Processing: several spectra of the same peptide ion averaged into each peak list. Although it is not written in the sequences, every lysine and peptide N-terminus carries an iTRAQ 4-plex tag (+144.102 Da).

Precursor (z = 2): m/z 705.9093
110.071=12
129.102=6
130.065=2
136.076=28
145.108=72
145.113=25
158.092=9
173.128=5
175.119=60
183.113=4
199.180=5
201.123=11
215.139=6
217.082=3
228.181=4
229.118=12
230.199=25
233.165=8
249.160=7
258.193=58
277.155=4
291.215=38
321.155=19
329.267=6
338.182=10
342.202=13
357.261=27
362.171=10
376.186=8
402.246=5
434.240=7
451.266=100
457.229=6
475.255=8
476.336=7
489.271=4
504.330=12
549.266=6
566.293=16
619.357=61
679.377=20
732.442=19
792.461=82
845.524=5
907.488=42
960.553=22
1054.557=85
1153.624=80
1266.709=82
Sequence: LVFDILDLYR
Conf.: very high
Chemical formula: C65[13C]3H107N14[15N]O17
Theoretical neutral mass: 1409.8040 Da
Residues the ladder does not order: none
Fragment annotation: 136.076 -> imm(Y); 145.108 -> whole tag; 158.092 -> y1-NH3; 175.119 -> y1; 201.123 -> DI-CO internal; 229.118 -> DI internal; 230.199 -> a1; 249.160 -> LY-CO internal; 258.193 -> b1; 277.155 -> LY internal; 321.155 -> y2-NH3; 329.267 -> a2; 338.182 -> y2; 342.202 -> DIL internal; 357.261 -> b2; 362.171 -> VFD internal; 376.186 -> FDI internal; 434.240 -> y3-NH3; 451.266 -> y3; 457.229 -> DILD internal; 475.255 -> VFDI internal; 476.336 -> a3; 489.271 -> FDIL internal; 504.330 -> b3; 549.266 -> y4-NH3; 566.293 -> y4; 619.357 -> b4; 679.377 -> y5; 732.442 -> b5; 792.461 -> y6; 845.524 -> b6; 907.488 -> y7; 960.553 -> b7; 1054.557 -> y8; 1153.624 -> y9

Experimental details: The sample was prepared from Plasmodium falciparum. Fragmentation used: HCD.